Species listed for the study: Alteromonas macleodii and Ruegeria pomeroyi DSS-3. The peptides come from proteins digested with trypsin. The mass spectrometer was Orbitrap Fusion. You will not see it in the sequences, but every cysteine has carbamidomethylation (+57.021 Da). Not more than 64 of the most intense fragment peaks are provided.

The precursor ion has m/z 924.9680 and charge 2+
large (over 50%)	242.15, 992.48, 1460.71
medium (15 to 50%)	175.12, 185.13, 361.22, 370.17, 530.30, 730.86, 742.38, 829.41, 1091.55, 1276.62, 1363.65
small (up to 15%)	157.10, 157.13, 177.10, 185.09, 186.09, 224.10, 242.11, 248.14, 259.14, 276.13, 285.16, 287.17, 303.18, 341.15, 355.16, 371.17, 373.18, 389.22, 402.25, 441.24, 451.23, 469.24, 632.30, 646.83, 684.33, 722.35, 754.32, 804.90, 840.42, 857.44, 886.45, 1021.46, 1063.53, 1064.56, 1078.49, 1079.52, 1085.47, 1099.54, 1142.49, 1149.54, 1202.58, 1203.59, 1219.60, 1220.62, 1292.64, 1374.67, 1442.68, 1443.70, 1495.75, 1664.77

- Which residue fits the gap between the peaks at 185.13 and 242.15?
  Here the gap is 57.02, a match for glycine (G) with its residue mass of 57.02.

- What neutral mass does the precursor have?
  The m/z less the proton mass (1.00728), all multiplied by 2, is 1847.921 Da.

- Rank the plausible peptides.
  IAGFPSGQVYSPDQVQR
Match probability: 0.99

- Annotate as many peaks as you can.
  * 175.12 = y1 +R
* 303.18 = y2 +Q
* 402.25 = y3 +V
* 530.30 = y4 +Q
* 742.38 = y6 +PD
* 829.41 = y7 +S
* 992.48 = y8 +Y
* 1091.55 = y9 +V
* 1219.60 = y10 +Q
* 1276.62 = y11 +G
* 1363.65 = y12 +S
* 1460.71 = y13 +P
* 730.86 = y13 2+
* 185.13 = b2 +IA
* 242.15 = b3 +G
* 389.22 = b4 +F
* 857.44 = b9
* 1202.58 = y10-NH3
* 722.35 = y13-NH3 2+
* 840.42 = b9-NH3
* 157.13 = a2
* 361.22 = a4
* 157.10 = int. PS-CO
* 185.09 = int. PS
* 186.09 = int. GQ
* 224.10 = int. PSG-H2O
* 242.11 = int. PSG
* 276.13 = int. AGF
* 285.16 = int. GQV
* 341.15 = int. PDQ
* 370.17 = int. PSGQ
* 469.24 = int. PSGQV
* 632.30 = int. PSGQVY

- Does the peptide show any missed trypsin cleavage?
  Count: 0.

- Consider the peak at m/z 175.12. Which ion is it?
  At m/z 175.12 the ion is y1, which denotes the last residue (R), charge 1+.

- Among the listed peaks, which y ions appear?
  y1, y2, y3, y4, y6, y7, y8, y9, y10, y11, y12 and y13.

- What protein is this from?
  Outer membrane protein, OMP85 family (SPO0868, Q5LV34, Ruegeria pomeroyi), residues 224 to 240.